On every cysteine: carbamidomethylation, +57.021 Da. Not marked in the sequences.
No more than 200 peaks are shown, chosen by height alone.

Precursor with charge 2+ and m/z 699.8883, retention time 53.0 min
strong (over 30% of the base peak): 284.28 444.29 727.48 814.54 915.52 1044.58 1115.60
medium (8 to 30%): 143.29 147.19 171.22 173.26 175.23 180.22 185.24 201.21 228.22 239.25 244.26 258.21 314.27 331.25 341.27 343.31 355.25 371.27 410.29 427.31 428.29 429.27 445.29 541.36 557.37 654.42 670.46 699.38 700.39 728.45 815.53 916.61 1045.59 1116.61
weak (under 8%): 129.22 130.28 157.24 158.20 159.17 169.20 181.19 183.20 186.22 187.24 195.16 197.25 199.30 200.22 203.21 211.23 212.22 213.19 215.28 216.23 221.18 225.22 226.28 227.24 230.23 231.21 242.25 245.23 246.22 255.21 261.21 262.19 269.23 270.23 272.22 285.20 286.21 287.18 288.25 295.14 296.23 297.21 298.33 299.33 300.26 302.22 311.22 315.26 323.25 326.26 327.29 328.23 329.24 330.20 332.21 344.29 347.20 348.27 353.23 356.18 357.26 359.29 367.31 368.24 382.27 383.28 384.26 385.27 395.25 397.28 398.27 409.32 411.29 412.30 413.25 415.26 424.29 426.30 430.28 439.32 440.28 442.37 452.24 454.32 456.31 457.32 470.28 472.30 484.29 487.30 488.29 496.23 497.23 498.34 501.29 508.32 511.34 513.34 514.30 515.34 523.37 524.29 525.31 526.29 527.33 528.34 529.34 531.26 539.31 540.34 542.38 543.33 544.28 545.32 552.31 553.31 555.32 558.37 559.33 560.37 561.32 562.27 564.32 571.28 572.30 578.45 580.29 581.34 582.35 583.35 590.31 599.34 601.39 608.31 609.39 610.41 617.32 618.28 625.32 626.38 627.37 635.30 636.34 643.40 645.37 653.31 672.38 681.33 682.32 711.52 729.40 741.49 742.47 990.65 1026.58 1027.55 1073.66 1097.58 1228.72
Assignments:
m/z 143.29: a(2)+
m/z 171.22: b(2)+
m/z 175.23: y(1)+
m/z 272.22: y(2)-H2O+
m/z 284.28: b(3)+
m/z 327.29: a(4)+
m/z 329.24: y(3)-H2O+
m/z 347.20: y(3)+
m/z 355.25: b(4)+
m/z 426.30: y(4)-H2O+
m/z 427.31: y(4)-NH3+
m/z 444.29: y(4)+
m/z 445.29: y(4)+ isotope
m/z 456.31: a(5)+
m/z 484.29: b(5)+
m/z 557.37: y(5)+
m/z 654.42: b(7)-H2O+
m/z 670.46: y(6)+
m/z 672.38: b(7)+
m/z 727.48: y(7)+
m/z 728.45: y(7)+ isotope
m/z 814.54: y(8)+
m/z 815.53: y(8)+ isotope
m/z 915.52: y(9)+
m/z 916.61: y(9)+ isotope
m/z 1026.58: y(10)-H2O+
m/z 1044.58: y(10)+
m/z 1045.59: y(10)+ isotope
m/z 1097.58: y(11)-H2O+
m/z 1115.60: y(11)+
m/z 1116.61: y(11)+ isotope
m/z 1228.72: y(12)+
Best candidate: GLIAETSGLIPGDR, almost certain
Modified residues: none | Chemical formula: C60H103N17O21 | Calculated monoisotopic mass: 1397.7514 Da | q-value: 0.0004 | Protein match: EngB-type G domain-containing protein (Tb07.22O10.800, Q57XL1) | Order not fixed by the main ion series: G1-L2, G12-D13

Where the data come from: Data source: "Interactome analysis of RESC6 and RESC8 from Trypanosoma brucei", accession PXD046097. The sample under study is from Trypanosoma brucei. Recorded for this sample: strain: procyclic form 29-13; material: mitochondrial extract; extract: streptavidin pulldown of biotinylated proteins; genotype: RESC8-TurboID, RESC14 RNAi. The protein sample was treated with trypsin for digestion. Acquisition details: instrument Orbitrap Fusion Lumos, fragmentation HCD. Fragment m/z values are accurate only to about 0.5.